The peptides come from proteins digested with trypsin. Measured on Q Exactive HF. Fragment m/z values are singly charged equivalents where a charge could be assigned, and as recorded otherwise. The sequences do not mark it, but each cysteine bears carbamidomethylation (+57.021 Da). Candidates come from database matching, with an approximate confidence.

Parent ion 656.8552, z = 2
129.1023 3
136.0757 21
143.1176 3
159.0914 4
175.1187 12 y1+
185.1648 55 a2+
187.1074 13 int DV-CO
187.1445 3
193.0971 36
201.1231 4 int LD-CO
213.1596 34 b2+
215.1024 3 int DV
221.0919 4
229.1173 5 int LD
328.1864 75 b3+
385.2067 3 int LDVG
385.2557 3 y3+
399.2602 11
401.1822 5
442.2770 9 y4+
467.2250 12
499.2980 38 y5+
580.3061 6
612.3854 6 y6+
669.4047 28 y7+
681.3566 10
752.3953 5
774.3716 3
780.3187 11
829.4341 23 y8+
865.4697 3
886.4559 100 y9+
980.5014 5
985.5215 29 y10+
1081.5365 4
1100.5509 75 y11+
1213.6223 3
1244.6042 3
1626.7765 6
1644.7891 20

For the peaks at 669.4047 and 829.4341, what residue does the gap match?
Gap: 160.0294 | Match: cysteine (C) with carbamidomethylation | Residue mass: 160.0306

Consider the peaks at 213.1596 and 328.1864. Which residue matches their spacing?
Observed 115.0268, residue mass 115.0269, matched to aspartate (D).

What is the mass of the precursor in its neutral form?
1311.696 Da, where the mass equals 2 times (m/z − 1.00728).

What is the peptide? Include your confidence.
VLDVGCGIGGPLR
Probability correct: 0.99
Close rivals: none